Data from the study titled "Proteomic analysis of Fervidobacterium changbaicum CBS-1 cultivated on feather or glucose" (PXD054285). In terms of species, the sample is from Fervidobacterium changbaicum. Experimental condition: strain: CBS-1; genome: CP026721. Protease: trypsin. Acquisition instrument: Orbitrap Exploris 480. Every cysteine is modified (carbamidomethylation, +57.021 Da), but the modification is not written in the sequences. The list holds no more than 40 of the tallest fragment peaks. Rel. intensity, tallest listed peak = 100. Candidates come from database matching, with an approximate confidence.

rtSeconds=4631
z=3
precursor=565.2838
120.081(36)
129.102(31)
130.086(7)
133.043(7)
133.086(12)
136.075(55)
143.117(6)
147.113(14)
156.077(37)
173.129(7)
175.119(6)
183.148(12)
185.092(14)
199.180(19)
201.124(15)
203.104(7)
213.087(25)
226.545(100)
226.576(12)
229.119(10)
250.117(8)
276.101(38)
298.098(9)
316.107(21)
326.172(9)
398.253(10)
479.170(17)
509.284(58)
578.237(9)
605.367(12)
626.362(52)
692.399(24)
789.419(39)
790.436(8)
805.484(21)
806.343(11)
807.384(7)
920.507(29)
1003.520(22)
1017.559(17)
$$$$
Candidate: RLQLDYVDIVYCH
ID confidence: 0.99
Modified residues: only the fixed ones
Error: +0.1 ppm
Intensity explained: 34%
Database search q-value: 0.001
Species: Fervidobacterium changbaicum
Precursor neutral mass: 1692.830 Da
Peptide ends: one end was not made by the enzyme
Fragment ions:
156.077,y1
316.107,y2
479.170,y3
578.237,y4
806.343,y6
398.253,b3
626.362,b5
789.419,b6
1003.520,b8
298.098,y2-H2O
133.043,imm(C(cam))
136.075,imm(Y)